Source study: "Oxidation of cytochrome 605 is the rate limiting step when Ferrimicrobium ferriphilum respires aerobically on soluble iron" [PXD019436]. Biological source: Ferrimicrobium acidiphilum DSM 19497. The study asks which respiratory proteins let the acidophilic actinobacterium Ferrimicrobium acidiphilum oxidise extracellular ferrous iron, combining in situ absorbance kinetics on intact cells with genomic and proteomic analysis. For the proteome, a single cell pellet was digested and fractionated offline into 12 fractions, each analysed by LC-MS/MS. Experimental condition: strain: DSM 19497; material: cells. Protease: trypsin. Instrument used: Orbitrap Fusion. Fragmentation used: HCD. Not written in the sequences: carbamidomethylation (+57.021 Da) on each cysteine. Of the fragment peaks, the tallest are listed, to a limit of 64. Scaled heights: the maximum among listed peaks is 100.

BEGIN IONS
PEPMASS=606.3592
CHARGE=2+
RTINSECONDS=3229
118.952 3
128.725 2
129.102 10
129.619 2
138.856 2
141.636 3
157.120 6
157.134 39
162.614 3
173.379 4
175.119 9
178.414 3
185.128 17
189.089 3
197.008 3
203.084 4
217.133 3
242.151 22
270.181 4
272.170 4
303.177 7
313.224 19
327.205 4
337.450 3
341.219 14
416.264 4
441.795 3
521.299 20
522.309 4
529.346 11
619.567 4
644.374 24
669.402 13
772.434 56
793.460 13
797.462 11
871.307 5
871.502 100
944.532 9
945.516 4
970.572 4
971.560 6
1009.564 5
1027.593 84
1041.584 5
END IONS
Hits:
#1 AIGVVQDLIQR, near certain, 99%
Modified residues: none; Formula: C53H94N16O16; Calculated mass: 1210.7034 Da; Precursor error: +0.4 ppm; Bonds covered: 9 of 10; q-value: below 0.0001; Protein's organism: Ferrimicrobium acidiphilum; Observed mass: 1210.704 Da; Residues the ladder does not order: A1-I2
Fragment assignments: 175.119 y1, 303.177 y2, 416.264 y3, 529.346 y4, 644.374 y5, 772.434 y6, 871.502 y7, 970.572 y8, 1027.593 y9, 185.128 b2, 242.151 b3, 341.219 b4, 157.134 a2, 313.224 a4, 270.181 internal IGV, 327.205 internal VVQ